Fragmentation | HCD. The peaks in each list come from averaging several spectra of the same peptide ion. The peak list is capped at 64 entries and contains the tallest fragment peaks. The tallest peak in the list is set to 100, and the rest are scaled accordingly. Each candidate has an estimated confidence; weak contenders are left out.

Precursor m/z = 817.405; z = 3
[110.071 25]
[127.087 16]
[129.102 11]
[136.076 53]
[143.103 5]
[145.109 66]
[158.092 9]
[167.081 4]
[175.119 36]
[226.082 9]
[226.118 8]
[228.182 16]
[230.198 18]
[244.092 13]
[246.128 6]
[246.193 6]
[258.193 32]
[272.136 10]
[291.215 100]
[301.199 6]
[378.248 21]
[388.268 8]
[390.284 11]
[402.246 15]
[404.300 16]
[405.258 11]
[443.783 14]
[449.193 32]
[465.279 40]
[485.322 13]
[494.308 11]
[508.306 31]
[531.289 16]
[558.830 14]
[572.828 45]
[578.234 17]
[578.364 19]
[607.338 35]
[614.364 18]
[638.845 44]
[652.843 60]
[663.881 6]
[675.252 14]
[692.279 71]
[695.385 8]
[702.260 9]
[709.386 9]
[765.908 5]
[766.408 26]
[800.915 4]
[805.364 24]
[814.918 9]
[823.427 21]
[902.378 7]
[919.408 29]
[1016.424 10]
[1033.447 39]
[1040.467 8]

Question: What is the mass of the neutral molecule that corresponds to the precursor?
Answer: Take the m/z, subtract 1.00728, multiply what remains by 3, and you get 2449.193 Da.

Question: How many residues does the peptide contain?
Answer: It contains 17 residues.

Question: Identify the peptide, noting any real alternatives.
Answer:
* [iTRAQ4plex]-LINEK[iTRAQ4plex]EEC[Carbamidomethyl]INNINEC[Carbamidomethyl]NR	0.99

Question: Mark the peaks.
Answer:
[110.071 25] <?>
[127.087 16] <?>
[129.102 11] <?>
[136.076 53] <?>
[143.103 5] <?>
[145.109 66] <tag ion>
[158.092 9] <y1-NH3>
[167.081 4] <?>
[175.119 36] <y1>
[226.082 9] <internal NE-H2O>
[226.118 8] <?>
[228.182 16] <?>
[230.198 18] <a1>
[244.092 13] <internal NE>
[246.128 6] <?>
[246.193 6] <?>
[258.193 32] <b1>
[272.136 10] <y2-NH3>
[291.215 100] <?>
[301.199 6] <?>
[378.248 21] <?>
[388.268 8] <?>
[390.284 11] <?>
[402.246 15] <internal EK[iTRAQ4plex]>
[404.300 16] <?>
[405.258 11] <?>
[443.783 14] <b5++>
[449.193 32] <y3>
[465.279 40] <?>
[485.322 13] <b3>
[494.308 11] <?>
[508.306 31] <b6++>
[531.289 16] <internal EK[iTRAQ4plex]E>
[558.830 14] <?>
[572.828 45] <b7++>
[578.234 17] <y4>
[578.364 19] <?>
[607.338 35] <?>
[614.364 18] <b4>
[638.845 44] <?>
[652.843 60] <b8++>
[663.881 6] <?>
[675.252 14] <y5-NH3>
[692.279 71] <y5>
[695.385 8] <?>
[702.260 9] <?>
[709.386 9] <b9++>
[765.908 5] <?>
[766.408 26] <b10++>
[800.915 4] <?>
[805.364 24] <y6>
[814.918 9] <b11-NH3++>
[823.427 21] <b11++>
[902.378 7] <y7-NH3>
[919.408 29] <y7>
[1016.424 10] <y8-NH3>
[1033.447 39] <y8>
[1040.467 8] <y15++>

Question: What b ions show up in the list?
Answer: b1, b3, b4, b5, b6, b7, b8, b9, b10 and b11.

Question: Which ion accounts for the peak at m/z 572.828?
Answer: At m/z 572.828: b7++, corresponding to the first 7 residues (LINEKEE), charge 2+.